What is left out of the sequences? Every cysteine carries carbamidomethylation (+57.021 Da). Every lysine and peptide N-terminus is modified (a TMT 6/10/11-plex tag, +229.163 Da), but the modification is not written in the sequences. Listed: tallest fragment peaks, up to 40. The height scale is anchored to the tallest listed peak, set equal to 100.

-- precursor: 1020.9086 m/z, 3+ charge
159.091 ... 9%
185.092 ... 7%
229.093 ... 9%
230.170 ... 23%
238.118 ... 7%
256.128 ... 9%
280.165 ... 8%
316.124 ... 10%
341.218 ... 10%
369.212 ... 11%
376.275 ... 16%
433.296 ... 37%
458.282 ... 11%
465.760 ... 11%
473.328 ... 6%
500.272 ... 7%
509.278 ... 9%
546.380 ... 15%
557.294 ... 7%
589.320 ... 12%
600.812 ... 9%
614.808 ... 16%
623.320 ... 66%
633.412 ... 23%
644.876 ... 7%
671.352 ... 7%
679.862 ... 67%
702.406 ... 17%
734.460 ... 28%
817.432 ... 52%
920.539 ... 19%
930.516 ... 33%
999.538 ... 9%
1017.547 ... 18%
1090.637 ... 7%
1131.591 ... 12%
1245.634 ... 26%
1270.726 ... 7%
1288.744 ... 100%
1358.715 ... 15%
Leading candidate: LDMLDLSNNLLTTVPTGLWTSLGK
Match probability: 99%
Modifications: only the fixed ones; Formula: C132[13C]8H232N30[15N]2O41S; Monoisotopic mass: 3059.6983 Da; Precursor error: +1.9 ppm; Matched intensity: 72%; Bonds covered: 17 of 23; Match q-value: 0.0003; From protein: Leucine rich alpha-2-glycoprotein 1 (LRG1, A0AAA9TBW3); Position in protein: 274-297; Order not shown by the fragments: L1-D2, L11-V14, P15-T16, G17-L18
Fragment matches: imm(W) (159.09) | internal NN (229.09) | tag ion (230.17) | internal PTG-H2O (238.12) | internal PTG (256.13) | internal SNN (316.12) | internal NLL (341.22) | internal PTGL (369.21) | y1 (376.28) | y2 (433.30) | b2 (458.28) | y3 (546.38) | b3 (589.32) | y4 (633.41) | y10^2 (644.88) | b4 (702.41) | y5 (734.46) | b5 (817.43) | y6 (920.54) | b6 (930.52) | b7-H2O (999.54) | b7 (1017.55) | y8 (1090.64) | b8 (1131.59) | b9 (1245.63) | y10-H2O (1270.73) | y10 (1288.74) | b10 (1358.72)

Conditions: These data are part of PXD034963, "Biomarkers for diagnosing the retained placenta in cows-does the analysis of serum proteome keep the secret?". Source species: Bos taurus. Experimental condition: material: serum; time: 12-24 h after calving; mixed groups: retained placenta and physiologic puerperium samples plus pooled internal standard. The proteins had been digested by trypsin. Instrument | Q Exactive.